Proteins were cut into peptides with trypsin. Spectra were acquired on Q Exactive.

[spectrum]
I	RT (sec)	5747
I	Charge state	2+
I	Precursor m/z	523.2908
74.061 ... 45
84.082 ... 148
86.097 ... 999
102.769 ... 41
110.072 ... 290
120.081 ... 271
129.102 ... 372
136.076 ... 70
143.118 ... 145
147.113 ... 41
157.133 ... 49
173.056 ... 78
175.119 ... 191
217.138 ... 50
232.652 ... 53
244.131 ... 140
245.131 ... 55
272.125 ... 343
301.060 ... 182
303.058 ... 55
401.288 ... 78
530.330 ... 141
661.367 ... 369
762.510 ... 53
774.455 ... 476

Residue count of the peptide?
Number of residues: 9.

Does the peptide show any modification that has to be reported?
Modifications to report: none.

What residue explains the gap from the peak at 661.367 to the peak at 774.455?
Gap of 113.088 observed, consistent with residue mass 113.084 for leucine or isoleucine (L/I).

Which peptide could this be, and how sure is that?
1) DGVLMELIR [very high]

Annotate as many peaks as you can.
* 175.119 = y1
* 401.288 = y3
* 530.330 = y4
* 661.367 = y5
* 774.455 = y6
* 173.056 = b2
* 272.125 = b3
* 244.131 = a3
* 217.138 = int(LM-28)
* 245.131 = int(LM)
* 86.097 = imm(L/I)

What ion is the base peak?
m/z 86.097 represents imm(L/I), namely the immonium ion of leucine or isoleucine.

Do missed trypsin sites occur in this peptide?
None were missed.

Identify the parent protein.
Transcriptional regulator, AraC family (Pden_4834, A1BBK0), residues 128 to 136.

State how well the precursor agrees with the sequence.
That is an error of +3.1 ppm, since the calculated m/z is 523.2892.